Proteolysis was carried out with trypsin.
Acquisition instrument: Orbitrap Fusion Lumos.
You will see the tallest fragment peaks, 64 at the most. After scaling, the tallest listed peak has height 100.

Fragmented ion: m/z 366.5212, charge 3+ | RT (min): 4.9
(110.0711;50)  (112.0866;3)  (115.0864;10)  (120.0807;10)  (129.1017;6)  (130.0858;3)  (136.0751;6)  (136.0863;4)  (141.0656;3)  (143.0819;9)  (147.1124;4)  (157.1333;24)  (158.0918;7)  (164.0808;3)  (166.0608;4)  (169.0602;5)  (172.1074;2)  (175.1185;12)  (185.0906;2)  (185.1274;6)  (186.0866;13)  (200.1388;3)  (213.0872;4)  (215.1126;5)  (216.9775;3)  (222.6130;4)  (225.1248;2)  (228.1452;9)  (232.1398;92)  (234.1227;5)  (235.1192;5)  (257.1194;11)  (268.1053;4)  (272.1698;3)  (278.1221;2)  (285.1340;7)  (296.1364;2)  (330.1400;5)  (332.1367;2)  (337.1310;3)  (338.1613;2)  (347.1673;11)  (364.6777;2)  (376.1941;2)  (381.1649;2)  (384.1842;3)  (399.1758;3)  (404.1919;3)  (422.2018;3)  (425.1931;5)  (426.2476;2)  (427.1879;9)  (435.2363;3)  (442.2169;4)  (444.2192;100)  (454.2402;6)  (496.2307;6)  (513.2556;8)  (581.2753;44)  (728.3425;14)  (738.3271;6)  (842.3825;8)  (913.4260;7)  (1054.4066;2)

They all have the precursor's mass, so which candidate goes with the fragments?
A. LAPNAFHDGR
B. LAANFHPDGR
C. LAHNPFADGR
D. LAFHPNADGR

Answer: B

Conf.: very strong, 99%
Peak identities: imm. H 110.07, imm. R-NH3 112.09, internal AA-CO 115.09, imm. F 120.08, internal AA 143.08, a2 157.13, y1-NH3 158.09, y1 175.12, internal PD-CO 185.09, b2 185.13, internal AN 186.09, internal PD 213.09, y2-NH3 215.11, y4++ 222.61, y2 232.14, internal HP 235.12, internal FH 285.13, y3-NH3 330.14, y3 347.17, y6++ 364.68, b7++ 376.19, internal NFH 399.18, internal AANF 404.19, b8-NH3++ 425.19, y4-NH3 427.19, y4 444.22, internal NFHP 496.23, y5 581.28, y6 728.34, y7 842.38, y8 913.43